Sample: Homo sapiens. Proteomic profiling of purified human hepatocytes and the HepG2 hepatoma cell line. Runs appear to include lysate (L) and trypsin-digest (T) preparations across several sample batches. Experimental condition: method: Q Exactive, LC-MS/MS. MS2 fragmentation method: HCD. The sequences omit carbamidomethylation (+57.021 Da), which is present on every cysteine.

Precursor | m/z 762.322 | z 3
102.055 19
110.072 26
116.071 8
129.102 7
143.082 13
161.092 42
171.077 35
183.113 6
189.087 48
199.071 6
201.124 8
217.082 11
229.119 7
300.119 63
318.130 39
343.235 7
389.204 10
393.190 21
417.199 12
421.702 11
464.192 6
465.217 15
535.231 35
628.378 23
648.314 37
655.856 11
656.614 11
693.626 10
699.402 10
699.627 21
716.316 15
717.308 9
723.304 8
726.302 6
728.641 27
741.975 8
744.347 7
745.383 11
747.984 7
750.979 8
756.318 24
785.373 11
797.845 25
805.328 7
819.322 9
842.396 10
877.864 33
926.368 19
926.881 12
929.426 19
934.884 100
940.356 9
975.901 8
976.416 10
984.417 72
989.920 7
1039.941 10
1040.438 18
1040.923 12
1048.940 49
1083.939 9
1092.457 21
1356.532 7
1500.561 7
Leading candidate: TSEVNCYRCGESGHLAREC (secure)
Explained intensity: 81%
Bond coverage: 13 of 18
Protein's organism: Homo sapiens
Explained peaks: y3 at 464.192, y4 at 535.231, y5 at 648.314, y6 at 785.373, y6++ at 393.190, y7 at 842.396, y7++ at 421.702, y8 at 929.426, y8++ at 465.217, y12++ at 716.316, y13++ at 797.845, y14++ at 877.864, y15++ at 934.884, y16++ at 984.417, y16+++ at 656.614, y17++ at 1048.940, y17+++ at 699.627, y18++ at 1092.457, y18+++ at 728.641, b2 at 189.087, b3 at 318.130, b4 at 417.199, b11 at 1356.532, b14++ at 819.322, y15-NH3++ at 926.368, y16-NH3++ at 975.901, y17-H2O++ at 1039.941, y18-NH3++ at 1083.939, b2-H2O at 171.077, b3-H2O at 300.119, a2 at 161.092, a4 at 389.204, parent-H2O+++ at 756.318, int SE-H2O at 199.071, int EV-CO at 201.124, int SE at 217.082, int EV at 229.119, immonium E at 102.055, immonium H at 110.072, y17-H2O++ 13C at 1040.438